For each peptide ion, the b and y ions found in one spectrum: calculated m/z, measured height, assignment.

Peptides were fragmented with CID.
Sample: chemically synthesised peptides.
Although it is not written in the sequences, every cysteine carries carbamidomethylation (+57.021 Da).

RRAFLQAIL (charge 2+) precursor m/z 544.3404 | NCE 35
245.186 5 y2
313.210 7 b2
322.703 4 b5²⁺
384.247 4 b3
386.732 38 b6²⁺
422.251 100 b7²⁺
444.282 1 y4
478.793 68 b8²⁺
531.315 3 b4
644.399 5 b5
772.458 3 b6
843.495 10 b7
931.572 2 y8

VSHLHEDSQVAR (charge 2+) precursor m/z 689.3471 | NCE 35
246.156 2 y2
324.167 22 b3
338.175 2 y6²⁺
345.224 2 y3
409.693 9 b7²⁺
437.251 19 b4
471.225 3 y8²⁺
473.283 2 y4
517.239 2 b9²⁺
527.767 5 y9²⁺
560.315 33 y5
574.310 13 b5
596.297 55 y10²⁺
602.291 1 b11²⁺
639.813 21 y11²⁺
675.342 21 y6
703.352 6 b6
804.385 36 y7
818.379 19 b7
905.411 1 b8
941.444 100 y8
1033.470 1 b9
1054.528 25 y9
1132.538 3 b10
1203.575 5 b11

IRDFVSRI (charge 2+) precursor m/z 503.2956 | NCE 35
270.192 2 b2
288.203 2 y2
375.235 1 y3
385.219 4 b3
437.748 13 b7²⁺
446.754 100 y7²⁺
474.303 1 y4
621.372 5 y5
631.356 3 b5
718.388 2 b6
736.399 7 y6
874.489 2 b7

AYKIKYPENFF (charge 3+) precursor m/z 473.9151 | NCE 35
166.086 16 y1
235.108 2 b2
302.694 2 b5²⁺
313.155 4 y2
384.226 1 b6²⁺
497.274 3 b8²⁺
554.295 9 b9²⁺
593.319 4 y9²⁺
627.830 100 b10²⁺

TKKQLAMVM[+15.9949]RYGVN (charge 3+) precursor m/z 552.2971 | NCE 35
230.150 2 b2
289.151 1 y3
335.716 6 b6²⁺
378.179 3 y6²⁺
401.236 11 b7²⁺
427.713 3 y7²⁺
450.770 21 b8²⁺
452.214 5 y4
486.303 6 b4
493.233 7 y8²⁺
524.288 13 b9²⁺
528.752 4 y9²⁺
599.388 2 b5
602.339 6 b10²⁺
608.315 4 y5
670.425 7 b6
683.870 13 b11²⁺
712.381 14 b12²⁺
713.371 20 y12²⁺
755.350 19 y6
761.915 100 b13²⁺
801.465 2 b7
854.419 10 y7
900.534 2 b8
985.459 3 y8
1056.496 2 y9

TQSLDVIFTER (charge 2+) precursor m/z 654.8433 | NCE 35
230.114 31 b2
304.162 5 y2
317.146 10 b3
405.209 28 y3
430.230 4 b4
540.290 6 y9²⁺
545.257 13 b5
552.278 59 y4
604.320 9 y10²⁺
644.325 23 b6
665.362 49 y5
757.409 16 b7
764.430 26 y6
879.457 40 y7
904.477 7 b8
992.541 17 y8
1005.525 7 b9
1079.573 100 y9
1134.568 4 b10

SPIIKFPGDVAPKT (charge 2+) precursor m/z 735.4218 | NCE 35
248.160 3 y2
298.176 22 b3
344.187 1 y7²⁺
345.213 33 y3
392.242 2 b7²⁺
411.260 23 b4
416.250 8 y4
420.753 2 b8²⁺
466.248 1 y9²⁺
478.266 2 b9²⁺
515.319 37 y5
527.800 2 b10²⁺
530.295 6 y10²⁺
539.355 13 b5
563.319 2 b11²⁺
586.837 14 y11²⁺
611.845 5 b12²⁺
630.346 11 y6
643.379 21 y12²⁺
675.893 51 b13²⁺
686.424 44 b6
687.367 20 y7
691.906 14 y13²⁺
783.476 5 b7
784.420 65 y8
840.498 6 b8
931.488 100 y9
955.525 36 b9
1054.593 15 b10
1059.583 56 y10
1125.630 93 b11
1172.667 27 y11
1222.683 2 b12
1285.751 4 y12

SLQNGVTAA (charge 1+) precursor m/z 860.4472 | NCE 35
329.182 1 b3
361.208 2 y4
443.225 4 b4
500.246 5 b5
532.273 6 y6
599.315 37 b6
660.331 12 y7
700.362 34 b7
771.400 100 b8

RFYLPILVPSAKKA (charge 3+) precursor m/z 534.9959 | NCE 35
218.150 1 y2
301.187 30 y6²⁺
339.192 12 b5²⁺
350.721 7 y7²⁺
395.734 6 b6²⁺
407.263 3 y8²⁺
417.282 2 y4
452.276 42 b7²⁺
463.805 2 y9²⁺
467.240 2 b3
501.810 11 b8²⁺
504.314 8 y5
512.332 16 y10²⁺
580.324 15 b4
601.367 100 y6
700.435 12 y7
757.466 4 b13²⁺
790.461 37 b6
813.519 8 y8
903.545 37 b7
1002.614 14 b8

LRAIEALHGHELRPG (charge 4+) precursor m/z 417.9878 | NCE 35
173.092 8 y2
227.660 2 b4²⁺
255.805 1 y7³⁺
270.192 5 b2
286.164 2 y5²⁺
292.182 5 b5²⁺
301.491 26 y8³⁺
327.700 6 b6²⁺
329.193 12 y3
339.186 11 y9³⁺
341.230 16 b3
354.693 5 y6²⁺
362.865 46 y10³⁺
366.877 17 b10³⁺
383.204 16 y7²⁺
384.242 12 b7²⁺
405.879 7 y11³⁺
409.891 13 b11³⁺
442.277 22 y4
443.574 8 y12³⁺
447.586 2 b12³⁺
451.733 100 y8²⁺
452.772 14 b8²⁺
454.314 24 b4
467.253 1 y13³⁺
481.283 4 b9²⁺
499.620 6 b13³⁺
508.275 35 y9²⁺
519.287 7 y14³⁺
531.971 3 b14³⁺
543.794 60 y10²⁺
549.812 20 b10²⁺
571.320 13 y5
583.356 22 b5
608.315 26 y11²⁺
614.333 5 b11²⁺
654.393 23 b6
708.379 5 y6
765.400 7 y7
767.477 7 b7

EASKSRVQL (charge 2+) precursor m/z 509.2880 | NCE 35
201.087 6 b2
260.160 12 y2
288.119 6 b3
359.229 9 y3
365.732 9 y6²⁺
379.711 6 b7²⁺
409.248 78 y7²⁺
416.214 6 b4
443.741 69 b8²⁺
444.767 100 y8²⁺
503.246 31 b5
515.330 12 y4
602.362 62 y5
659.347 6 b6
730.457 16 y6
758.416 19 b7
817.489 19 y7

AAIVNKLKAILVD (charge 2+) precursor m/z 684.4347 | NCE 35
233.113 7 y2
256.166 26 b3
346.197 8 y3
355.234 19 b4
355.732 6 b7²⁺
455.298 8 b9²⁺
459.281 6 y4
469.277 10 b5
507.321 4 y9²⁺
511.840 18 b10²⁺
530.318 7 y5
556.856 12 y10²⁺
568.382 24 b11²⁺
597.372 21 b6
613.398 24 y11²⁺
617.916 100 b12²⁺
648.916 14 y12²⁺
658.413 29 y6
710.456 40 b7
771.497 28 y7
838.551 22 b8
899.592 17 y8
909.588 21 b9
1013.635 31 y9
1022.672 74 b10
1112.704 12 y10
1135.756 26 b11

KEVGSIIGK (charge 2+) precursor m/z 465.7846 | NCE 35
147.113 6 y1
204.134 20 y2
215.655 4 y4²⁺
258.145 6 b2
317.218 10 y3
337.216 2 y7²⁺
357.213 8 b3
401.737 6 y8²⁺
414.235 2 b4
430.302 8 y4
517.334 4 y5
574.356 29 y6
614.351 8 b6
673.424 73 y7
727.435 22 b7
784.456 24 b8
802.467 100 y8

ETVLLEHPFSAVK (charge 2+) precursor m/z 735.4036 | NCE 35
246.181 2 y2
317.218 3 y3
330.166 8 b3
393.219 3 y7²⁺
404.250 7 y4
443.250 8 b4
457.740 2 y8²⁺
514.282 6 y9²⁺
551.319 10 y5
556.334 5 b5
570.824 35 y10²⁺
620.358 17 y11²⁺
648.372 79 y6
662.351 1 b12²⁺
670.882 10 y12²⁺
685.377 6 b6
785.430 83 y7
822.436 27 b7
914.473 100 y8
919.488 1 b8
1027.557 75 y9
1066.557 6 b9
1140.641 29 y10
1153.589 3 b10
1224.626 8 b11
1239.710 4 y11
1323.694 25 b12